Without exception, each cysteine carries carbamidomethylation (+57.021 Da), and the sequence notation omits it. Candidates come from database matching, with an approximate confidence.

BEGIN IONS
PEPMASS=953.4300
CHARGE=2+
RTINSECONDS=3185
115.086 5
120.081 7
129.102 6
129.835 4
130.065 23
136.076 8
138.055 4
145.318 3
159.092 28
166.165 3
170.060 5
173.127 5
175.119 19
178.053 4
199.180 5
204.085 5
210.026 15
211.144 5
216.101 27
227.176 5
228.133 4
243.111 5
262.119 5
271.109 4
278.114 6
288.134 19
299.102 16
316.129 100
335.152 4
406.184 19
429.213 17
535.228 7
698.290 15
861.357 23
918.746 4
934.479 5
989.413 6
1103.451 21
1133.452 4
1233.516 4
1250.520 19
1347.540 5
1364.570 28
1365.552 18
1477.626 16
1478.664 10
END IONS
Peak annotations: 175.12 y1, 335.15 y2, 406.18 y3, 535.23 y4, 698.29 y5, 861.36 y6, 989.41 y7, 1103.45 y8, 1250.52 y9, 1364.57 y10, 316.13 b2, 429.21 b3, 1233.52 y9-NH3, 1347.54 y10-NH3, 288.13 a2, 199.18 int(IL-CO), 227.18 int(IL), 228.13 int(LN), 262.12 int(NF), 120.08 F immonium, 136.08 Y immonium, 159.09 W immonium
Interpretation: WEILNFNQYYEACR [0.99]
Molecular formula: C87H120N22O25S
Monoisotopic mass: 1904.8516 Da
Share of listed intensity explained: 65%
Protein: Long-chain-fatty-acid--CoA ligase ACSBG2 (ACSBG2, Q5FVE4)
Protein positions: 78-91
Residues whose order the peaks leave open: W1-E2

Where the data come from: The biological material was derived from Homo sapiens. The proteins had been digested by trypsin. For these spectra the fragmentation method was HCD.